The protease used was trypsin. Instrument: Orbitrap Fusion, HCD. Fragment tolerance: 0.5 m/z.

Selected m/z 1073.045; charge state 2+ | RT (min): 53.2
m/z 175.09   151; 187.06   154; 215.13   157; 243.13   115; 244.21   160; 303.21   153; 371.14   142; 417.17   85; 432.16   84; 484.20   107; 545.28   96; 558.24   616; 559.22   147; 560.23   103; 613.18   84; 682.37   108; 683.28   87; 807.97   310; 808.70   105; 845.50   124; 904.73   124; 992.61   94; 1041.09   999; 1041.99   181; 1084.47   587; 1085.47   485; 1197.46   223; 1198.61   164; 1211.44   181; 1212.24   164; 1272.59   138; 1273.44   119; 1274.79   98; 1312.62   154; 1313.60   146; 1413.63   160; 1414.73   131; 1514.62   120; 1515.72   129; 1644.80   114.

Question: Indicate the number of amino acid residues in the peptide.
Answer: Residues: 19.

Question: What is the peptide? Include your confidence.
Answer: TISSLETTDLPAAYHIEQR
Assignment confidence: confident, 99%

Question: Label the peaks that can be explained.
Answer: y9 at 1084.47, y9 13C at 1085.47, y10 at 1197.46, y10 13C at 1198.61, y12 at 1413.63, b2 at 215.13, a2 at 187.06, y11 at 1312.62, y2 at 303.21, y1 at 175.09, y11 13C at 1313.60, b4-H2O at 371.14, a13 at 1272.59, y12 13C at 1414.73, y13 13C at 1515.72, y6 at 845.50, y13 at 1514.62, y5 at 682.37, b5-H2O at 484.20, y4 at 545.28, b6-H2O at 613.18, y3 at 432.16

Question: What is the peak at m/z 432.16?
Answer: The peak at m/z 432.16 is y3: the last 3 residues (EQR), charge 1+.

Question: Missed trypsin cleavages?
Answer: No missed sites.